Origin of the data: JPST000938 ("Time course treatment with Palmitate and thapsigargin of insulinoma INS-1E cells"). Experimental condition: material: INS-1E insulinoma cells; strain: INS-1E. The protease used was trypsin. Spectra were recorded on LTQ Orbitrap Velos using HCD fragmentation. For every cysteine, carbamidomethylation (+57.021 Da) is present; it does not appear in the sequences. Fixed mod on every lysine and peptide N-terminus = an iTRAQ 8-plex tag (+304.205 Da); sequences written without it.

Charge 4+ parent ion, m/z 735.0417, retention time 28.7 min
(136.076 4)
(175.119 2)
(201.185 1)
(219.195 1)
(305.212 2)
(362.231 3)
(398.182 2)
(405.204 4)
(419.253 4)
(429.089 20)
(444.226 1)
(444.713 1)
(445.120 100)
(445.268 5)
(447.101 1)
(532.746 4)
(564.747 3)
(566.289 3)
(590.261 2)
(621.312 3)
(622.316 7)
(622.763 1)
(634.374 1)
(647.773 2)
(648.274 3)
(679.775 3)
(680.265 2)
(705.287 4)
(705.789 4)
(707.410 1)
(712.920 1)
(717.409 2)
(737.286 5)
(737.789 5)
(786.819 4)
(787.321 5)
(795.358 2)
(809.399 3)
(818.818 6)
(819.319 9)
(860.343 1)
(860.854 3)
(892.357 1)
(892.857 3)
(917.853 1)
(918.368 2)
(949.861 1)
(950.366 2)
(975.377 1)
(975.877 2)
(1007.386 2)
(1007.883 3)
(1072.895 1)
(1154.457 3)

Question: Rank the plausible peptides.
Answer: GGM[+15.9949]NDEDDFYDDDM[+15.9949]GDGGGGSYRR - 99%

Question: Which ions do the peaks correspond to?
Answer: y1 = 175.12, y8 = 809.40, y8++ = 405.20, y11++ = 564.75, y13++ = 679.78, y14++ = 737.29, y15++ = 818.82, y16++ = 892.36, y17++ = 949.86, y18++ = 1007.39, b1 = 362.23, b2 = 419.25, b3 = 566.29, b5 = 795.36, b8 = 1154.46, y5-NH3 = 621.31, y11-CH4SO++ = 532.75, y13-CH4SO++ = 647.77, y14-CH4SO++ = 705.29, y15-CH4SO++ = 786.82, y16-CH4SO++ = 860.34, y17-CH4SO++ = 917.85, y18-CH4SO++ = 975.38, Y immonium = 136.08, intact tag = 305.21, y14-CH4SO++ iso1 = 705.79, y14++ iso1 = 737.79, y15-CH4SO++ iso1 = 787.32, y15++ iso1 = 819.32, y16++ iso1 = 892.86, y17-CH4SO++ iso1 = 918.37, y17++ iso1 = 950.37, y18-CH4SO++ iso1 = 975.88, y18++ iso1 = 1007.88

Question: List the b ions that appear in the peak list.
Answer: b1, b2, b3, b5 and b8.

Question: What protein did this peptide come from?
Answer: Zinc finger CCCH-type containing 4 (Zc3h4, A0A8I6G746, Rattus norvegicus), residues 354 to 377.

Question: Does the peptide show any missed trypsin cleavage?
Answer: Missed cleavages: 1; C-terminal to R23.